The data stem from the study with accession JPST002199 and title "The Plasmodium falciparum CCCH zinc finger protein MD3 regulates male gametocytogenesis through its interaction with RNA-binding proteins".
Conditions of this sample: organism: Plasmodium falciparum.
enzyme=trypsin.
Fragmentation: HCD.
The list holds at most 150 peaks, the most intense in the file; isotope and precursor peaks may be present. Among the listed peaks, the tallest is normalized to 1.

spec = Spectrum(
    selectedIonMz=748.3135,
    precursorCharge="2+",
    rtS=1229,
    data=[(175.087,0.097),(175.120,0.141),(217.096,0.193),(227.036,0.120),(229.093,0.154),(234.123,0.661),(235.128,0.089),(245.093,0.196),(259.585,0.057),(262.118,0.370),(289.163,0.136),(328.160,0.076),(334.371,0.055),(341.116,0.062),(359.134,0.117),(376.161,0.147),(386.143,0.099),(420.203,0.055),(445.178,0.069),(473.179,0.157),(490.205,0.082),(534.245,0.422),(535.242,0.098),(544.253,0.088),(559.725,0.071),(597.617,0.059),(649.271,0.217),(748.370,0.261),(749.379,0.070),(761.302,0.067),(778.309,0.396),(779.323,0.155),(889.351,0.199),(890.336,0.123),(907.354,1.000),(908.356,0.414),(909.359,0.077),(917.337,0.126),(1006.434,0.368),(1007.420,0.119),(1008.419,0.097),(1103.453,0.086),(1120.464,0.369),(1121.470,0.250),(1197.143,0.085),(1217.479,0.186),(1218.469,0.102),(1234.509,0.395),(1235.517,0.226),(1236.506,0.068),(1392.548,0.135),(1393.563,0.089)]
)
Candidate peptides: {"NFNNVEEDNMNR": 0.99}
Modified residues: none
Formula: C59H90N20O24S
Monoisotopic mass: 1494.6158 Da
Precursor mass error: -2.2 ppm
Share of listed intensity explained: 75%
Bonds covered: 10 of 11
Observed mass: 1494.612 Da
Order not shown by the fragments: N1-F2
Peak annotations:
- y1, 175.120
- int(NN), 229.093
- a2, 234.123
- a2 iso1, 235.128
- b2-NH3, 245.093
- b2, 262.118
- y2, 289.163
- int(NNV), 328.160
- b3-NH3, 359.134
- b3, 376.161
- y3, 420.203
- y7-H2O 2+, 445.178
- b4-NH3, 473.179
- b4, 490.205
- y4, 534.245
- y5, 649.271
- y6, 778.309
- y7-H2O, 889.351
- y7-NH3, 890.336
- y7, 907.354
- y7 iso1, 908.356
- y7 iso2, 909.359
- y8, 1006.434
- y9-NH3, 1103.453
- y9, 1120.464
- y9 iso1, 1121.470
- y10-NH3, 1217.479
- y10, 1234.509
- y10 iso1, 1235.517